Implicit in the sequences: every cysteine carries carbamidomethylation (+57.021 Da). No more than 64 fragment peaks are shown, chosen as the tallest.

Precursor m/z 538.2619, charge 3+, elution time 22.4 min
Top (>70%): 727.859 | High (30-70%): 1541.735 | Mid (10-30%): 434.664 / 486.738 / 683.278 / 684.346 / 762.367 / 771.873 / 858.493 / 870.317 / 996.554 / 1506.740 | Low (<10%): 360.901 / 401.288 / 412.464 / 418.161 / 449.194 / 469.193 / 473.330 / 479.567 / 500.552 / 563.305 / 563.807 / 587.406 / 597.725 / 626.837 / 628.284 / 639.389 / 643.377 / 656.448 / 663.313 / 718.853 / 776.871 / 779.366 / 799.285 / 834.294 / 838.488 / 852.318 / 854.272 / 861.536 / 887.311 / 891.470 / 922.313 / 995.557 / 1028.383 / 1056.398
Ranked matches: {"ASSDQEHSDAIALLR": "99%"}
Modified residues: none
Chemical formula: C66H109N21O26
Calculated mass: 1611.7853 Da
Cleavages seen: 10 of 14
Protein match: Uncharacterized protein (PDIGIT_LOCUS4824, A0A9W4XNP3)
Neutral mass: 1611.764 Da
Specificity: one end was not made by the enzyme
Order not fixed by the main ion series: Q5-E6, S8-D9, I11-A12, L14-R15
Annotation: 401.29 -> y(3)+, 656.45 -> y(6)+, 858.49 -> y(8)+, 995.56 -> y(9)+, 626.84 -> y(11)++, 684.35 -> y(12)++, 727.86 -> y(13)++, 1541.74 -> y(14)+, 1028.38 -> b(10)+, 663.31 -> b(13)++, 718.85 -> y(13)-H2O++, 762.37 -> y(14)-H2O++

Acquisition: Organism: Periconia digitata. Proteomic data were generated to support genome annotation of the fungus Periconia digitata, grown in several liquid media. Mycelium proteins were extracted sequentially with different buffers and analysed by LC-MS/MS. Sample details: strain: Y3 (CNCM I-4278); material: mycelium. The proteins were cleaved with trypsin. Run on timsTOF Pro.